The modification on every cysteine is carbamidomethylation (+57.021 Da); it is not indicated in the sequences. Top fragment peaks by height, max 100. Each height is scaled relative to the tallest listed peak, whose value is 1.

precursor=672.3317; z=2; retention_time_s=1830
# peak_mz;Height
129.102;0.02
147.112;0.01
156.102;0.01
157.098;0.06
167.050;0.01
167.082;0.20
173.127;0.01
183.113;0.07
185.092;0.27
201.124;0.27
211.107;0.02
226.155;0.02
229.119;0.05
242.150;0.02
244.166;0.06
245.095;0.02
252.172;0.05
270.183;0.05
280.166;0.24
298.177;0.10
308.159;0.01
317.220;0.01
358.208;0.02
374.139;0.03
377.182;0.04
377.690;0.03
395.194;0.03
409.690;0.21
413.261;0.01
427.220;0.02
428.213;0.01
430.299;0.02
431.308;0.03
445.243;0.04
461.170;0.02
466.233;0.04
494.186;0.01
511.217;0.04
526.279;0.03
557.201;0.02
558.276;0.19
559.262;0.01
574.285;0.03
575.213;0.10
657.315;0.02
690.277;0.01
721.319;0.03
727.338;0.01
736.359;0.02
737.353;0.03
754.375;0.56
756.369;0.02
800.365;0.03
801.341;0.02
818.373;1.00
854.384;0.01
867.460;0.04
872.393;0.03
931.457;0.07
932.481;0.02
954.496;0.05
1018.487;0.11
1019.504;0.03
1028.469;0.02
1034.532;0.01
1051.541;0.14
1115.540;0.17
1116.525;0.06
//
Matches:
* EVPSIPM(ox)ESNPK, probability 99%
Calculated mass: 1342.6439 Da | Error: +3.7 ppm | Order taken from the database: E1-V2
Identified fragments: y1 = 147.112 | y2 = 244.166 | y3 = 358.208 | y4 = 445.243 | y5 = 574.285 | y6 = 721.319 | y7 = 818.373 | y7^2 = 409.690 | y8 = 931.457 | y8^2 = 466.233 | y9 = 1018.487 | y10 = 1115.540 | y10^2 = 558.276 | b2 = 229.119 | y1-H2O = 129.102 | y2-H2O = 226.155 | y4-NH3 = 428.213 | y7-CH4SO = 754.375 | y7-H2O = 800.365 | y7-NH3 = 801.341 | y7-CH4SO^2 = 377.690 | y8-CH4SO = 867.460 | y9-CH4SO = 954.496 | y10-CH4SO = 1051.541 | y10-CH4SO^2 = 526.279 | b2-H2O = 211.107 | b3-H2O = 308.159 | b4-H2O = 395.194 | a2 = 201.124 | a3 = 298.177 | int PS-CO = 157.098 | int PS-H2O = 167.082 | int PS = 185.092 | int PM(ox) = 245.095 | int PM(ox)E = 374.139 | int PM(ox)ES = 461.170 | int PM(ox)ESN = 575.213

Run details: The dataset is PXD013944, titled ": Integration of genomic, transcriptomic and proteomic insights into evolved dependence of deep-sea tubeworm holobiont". Sample conditions: organism: Paraescarpia echinospica with endosymbiont; material: trophosome; setting: deep-sea cold seep. Digestion was done with trypsin. MS used: LTQ Orbitrap.